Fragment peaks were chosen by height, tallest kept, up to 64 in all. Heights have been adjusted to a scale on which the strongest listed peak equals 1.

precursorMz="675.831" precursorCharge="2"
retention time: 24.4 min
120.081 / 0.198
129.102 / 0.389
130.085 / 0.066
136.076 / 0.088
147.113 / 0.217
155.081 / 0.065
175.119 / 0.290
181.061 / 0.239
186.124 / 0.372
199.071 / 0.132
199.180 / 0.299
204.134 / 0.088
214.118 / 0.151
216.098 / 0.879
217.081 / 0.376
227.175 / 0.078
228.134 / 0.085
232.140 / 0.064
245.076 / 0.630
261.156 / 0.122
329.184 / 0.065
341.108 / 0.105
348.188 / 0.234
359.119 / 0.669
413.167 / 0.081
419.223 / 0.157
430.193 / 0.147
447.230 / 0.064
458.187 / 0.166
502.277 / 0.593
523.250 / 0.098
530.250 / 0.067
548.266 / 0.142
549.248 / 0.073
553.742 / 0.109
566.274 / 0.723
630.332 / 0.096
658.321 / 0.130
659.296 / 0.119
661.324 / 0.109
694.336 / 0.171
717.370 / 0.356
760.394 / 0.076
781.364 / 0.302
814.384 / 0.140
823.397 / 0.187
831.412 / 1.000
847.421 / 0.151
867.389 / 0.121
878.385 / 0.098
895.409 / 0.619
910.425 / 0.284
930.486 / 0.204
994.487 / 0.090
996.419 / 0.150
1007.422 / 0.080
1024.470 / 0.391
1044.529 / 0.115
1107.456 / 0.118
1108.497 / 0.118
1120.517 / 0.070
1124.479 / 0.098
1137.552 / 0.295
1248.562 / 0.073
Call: IIQETNESW[+31.9898]AK, tentative
Identified fragments:
120.081 / 0.198 "n/a"
129.102 / 0.389 "y1-18"
130.085 / 0.066 "y1-17"
136.076 / 0.088 "n/a"
147.113 / 0.217 "y1"
155.081 / 0.065 "n/a"
175.119 / 0.290 "n/a"
181.061 / 0.239 "n/a"
186.124 / 0.372 "n/a"
199.071 / 0.132 "n/a"
199.180 / 0.299 "a2"
204.134 / 0.088 "n/a"
214.118 / 0.151 "n/a"
216.098 / 0.879 "n/a"
217.081 / 0.376 "n/a"
227.175 / 0.078 "b2"
228.134 / 0.085 "n/a"
232.140 / 0.064 "n/a"
245.076 / 0.630 "n/a"
261.156 / 0.122 "n/a"
329.184 / 0.065 "n/a"
341.108 / 0.105 "n/a"
348.188 / 0.234 "n/a"
359.119 / 0.669 "n/a"
413.167 / 0.081 "n/a"
419.223 / 0.157 "n/a"
430.193 / 0.147 "n/a"
447.230 / 0.064 "n/a"
458.187 / 0.166 "n/a"
502.277 / 0.593 "n/a"
523.250 / 0.098 "y4"
530.250 / 0.067 "n/a"
548.266 / 0.142 "n/a"
549.248 / 0.073 "n/a"
553.742 / 0.109 "y9-18(2+)"
566.274 / 0.723 "n/a"
630.332 / 0.096 "n/a"
658.321 / 0.130 "n/a"
659.296 / 0.119 "n/a"
661.324 / 0.109 "n/a"
694.336 / 0.171 "n/a"
717.370 / 0.356 "n/a"
760.394 / 0.076 "n/a"
781.364 / 0.302 "n/a"
814.384 / 0.140 "n/a"
823.397 / 0.187 "n/a"
831.412 / 1.000 "n/a"
847.421 / 0.151 "n/a"
867.389 / 0.121 "y7"
878.385 / 0.098 "n/a"
895.409 / 0.619 "n/a"
910.425 / 0.284 "n/a"
930.486 / 0.204 "n/a"
994.487 / 0.090 "n/a"
996.419 / 0.150 "y8"
1007.422 / 0.080 "n/a"
1024.470 / 0.391 "n/a"
1044.529 / 0.115 "n/a"
1107.456 / 0.118 "y9-17"
1108.497 / 0.118 "n/a"
1120.517 / 0.070 "n/a"
1124.479 / 0.098 "y9"
1137.552 / 0.295 "n/a"
1248.562 / 0.073 "n/a"

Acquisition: The sample was sourced from Arabidopsis thaliana. Proteins were proteolysed with trypsin. Run on Orbitrap Exploris 480, fragmented with HCD.